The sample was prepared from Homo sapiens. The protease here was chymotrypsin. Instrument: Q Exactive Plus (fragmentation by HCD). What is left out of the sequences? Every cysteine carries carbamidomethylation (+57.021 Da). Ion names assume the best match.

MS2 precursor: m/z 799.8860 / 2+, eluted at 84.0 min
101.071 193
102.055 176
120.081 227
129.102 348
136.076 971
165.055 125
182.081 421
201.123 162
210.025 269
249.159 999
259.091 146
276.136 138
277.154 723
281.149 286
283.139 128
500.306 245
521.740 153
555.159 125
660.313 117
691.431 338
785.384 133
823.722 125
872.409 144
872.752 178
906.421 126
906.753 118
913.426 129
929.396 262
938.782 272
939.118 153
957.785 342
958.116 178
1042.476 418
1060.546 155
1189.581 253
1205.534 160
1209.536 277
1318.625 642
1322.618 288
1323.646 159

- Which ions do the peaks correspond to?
  182.08 y1, 281.15 y2, 1209.54 y10, 1322.62 y11, 277.15 b2, 1060.55 b9, 1189.58 b10, 1318.63 b11, 249.16 a2, 259.09 internal EE, 102.06 immonium E, 136.08 immonium Y

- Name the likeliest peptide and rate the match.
  LYLGDDRNIEEVY
Conf.: confident